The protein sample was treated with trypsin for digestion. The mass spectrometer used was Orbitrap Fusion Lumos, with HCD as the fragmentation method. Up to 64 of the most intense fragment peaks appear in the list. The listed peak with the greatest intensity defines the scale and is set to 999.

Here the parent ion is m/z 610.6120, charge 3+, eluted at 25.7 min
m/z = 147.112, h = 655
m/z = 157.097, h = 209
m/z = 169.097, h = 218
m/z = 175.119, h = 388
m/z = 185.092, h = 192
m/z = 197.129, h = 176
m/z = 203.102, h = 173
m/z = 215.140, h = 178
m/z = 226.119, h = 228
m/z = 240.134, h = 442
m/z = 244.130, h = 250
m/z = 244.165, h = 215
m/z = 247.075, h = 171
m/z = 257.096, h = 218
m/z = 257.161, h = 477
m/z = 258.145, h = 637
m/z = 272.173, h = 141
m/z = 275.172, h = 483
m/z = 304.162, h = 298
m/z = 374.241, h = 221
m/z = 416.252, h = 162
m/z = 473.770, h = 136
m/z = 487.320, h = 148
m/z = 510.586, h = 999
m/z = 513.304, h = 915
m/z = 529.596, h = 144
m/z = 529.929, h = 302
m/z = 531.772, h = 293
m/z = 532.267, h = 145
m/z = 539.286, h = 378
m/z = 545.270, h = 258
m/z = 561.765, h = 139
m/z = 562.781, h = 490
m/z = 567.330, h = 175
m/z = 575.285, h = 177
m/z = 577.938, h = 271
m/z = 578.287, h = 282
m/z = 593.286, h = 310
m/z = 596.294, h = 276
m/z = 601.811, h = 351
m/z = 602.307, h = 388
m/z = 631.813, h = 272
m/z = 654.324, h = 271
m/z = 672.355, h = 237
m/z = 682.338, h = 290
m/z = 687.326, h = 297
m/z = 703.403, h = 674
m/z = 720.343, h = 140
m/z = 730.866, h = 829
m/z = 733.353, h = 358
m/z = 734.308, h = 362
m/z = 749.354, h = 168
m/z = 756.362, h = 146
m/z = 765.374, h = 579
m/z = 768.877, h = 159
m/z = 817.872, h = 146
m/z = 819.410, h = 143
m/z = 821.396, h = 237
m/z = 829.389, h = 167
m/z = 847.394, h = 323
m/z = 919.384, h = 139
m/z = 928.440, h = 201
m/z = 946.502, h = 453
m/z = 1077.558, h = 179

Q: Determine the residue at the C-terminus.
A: Residue: arginine (R).

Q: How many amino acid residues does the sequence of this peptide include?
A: Number of residues: 16.

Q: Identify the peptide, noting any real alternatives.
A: TTS(+79.97)PTAESVRPTESMR (prob. 98%)

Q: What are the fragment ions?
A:
- 175.119: y1
- 185.092: b2-H2O
- 203.102: b2
- 531.772: y9++
- 596.294: y10++
- 631.813: y11++
- 682.338: y12++
- 720.343: y6
- 730.866: y13++
- 765.374: y14-H3PO4++

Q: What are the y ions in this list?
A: y1, y6, y9, y10, y11, y12 and y13.

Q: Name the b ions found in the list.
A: b2.

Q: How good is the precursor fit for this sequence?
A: The calculated m/z comes out at 610.6082, for an error of +6.3 ppm.